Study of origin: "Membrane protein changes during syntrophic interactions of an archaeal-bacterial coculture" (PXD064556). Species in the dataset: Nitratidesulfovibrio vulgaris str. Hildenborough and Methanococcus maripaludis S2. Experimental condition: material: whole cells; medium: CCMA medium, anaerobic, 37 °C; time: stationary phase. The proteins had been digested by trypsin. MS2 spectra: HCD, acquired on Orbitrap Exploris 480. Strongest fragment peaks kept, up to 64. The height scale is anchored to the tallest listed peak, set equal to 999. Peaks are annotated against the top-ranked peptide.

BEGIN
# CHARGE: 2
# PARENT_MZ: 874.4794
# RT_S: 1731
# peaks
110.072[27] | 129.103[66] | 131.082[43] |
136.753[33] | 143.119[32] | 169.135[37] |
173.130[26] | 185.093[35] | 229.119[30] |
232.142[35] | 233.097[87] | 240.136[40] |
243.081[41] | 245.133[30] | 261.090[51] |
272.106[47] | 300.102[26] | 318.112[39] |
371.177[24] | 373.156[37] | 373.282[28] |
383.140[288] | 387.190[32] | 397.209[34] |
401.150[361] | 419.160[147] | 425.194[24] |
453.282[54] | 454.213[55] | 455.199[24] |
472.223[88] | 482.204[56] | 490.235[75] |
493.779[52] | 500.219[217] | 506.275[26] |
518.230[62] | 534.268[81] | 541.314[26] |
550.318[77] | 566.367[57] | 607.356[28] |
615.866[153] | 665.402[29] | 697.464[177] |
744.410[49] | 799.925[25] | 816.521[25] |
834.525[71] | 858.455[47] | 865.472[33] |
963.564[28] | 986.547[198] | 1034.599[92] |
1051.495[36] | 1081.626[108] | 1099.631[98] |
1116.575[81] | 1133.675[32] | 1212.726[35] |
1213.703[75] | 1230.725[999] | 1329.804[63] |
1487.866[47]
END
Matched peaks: 110.072 (imm. H) | 233.097 (a2) | 243.081 (b2-H2O) | 261.090 (b2) | 300.102 (b3-H2O) | 318.112 (b3) | 373.282 (y3) | 397.209 (int PVAE) | 401.150 (b4-H2O) | 419.160 (b4) | 453.282 (int PLNK) | 490.235 (a5) | 500.219 (b5-H2O) | 518.230 (b5) | 534.268 (int PVAEH) | 566.367 (int PLNKL) | 607.356 (y11-NH3++) | 615.866 (y11++) | 665.402 (y12++) | 697.464 (y6) | 799.925 (b15-H2O++) | 834.525 (y7) | 865.472 (parent-H2O++) | 963.564 (y8) | 1034.599 (y9) | 1051.495 (b10) | 1133.675 (y10) | 1212.726 (y11-H2O) | 1213.703 (y11-NH3) | 1230.725 (y11) | 1329.804 (y12) | 1487.866 (y14)
Best hit: EMGTVPVAEHPLNKLI (99%)
Modifications: none | Mass error: +5.9 ppm | Cleavages seen: 10 of 15 | Species: Methanococcus maripaludis | Residues the ladder does not order: E1-M2, P11-N13, K14-I16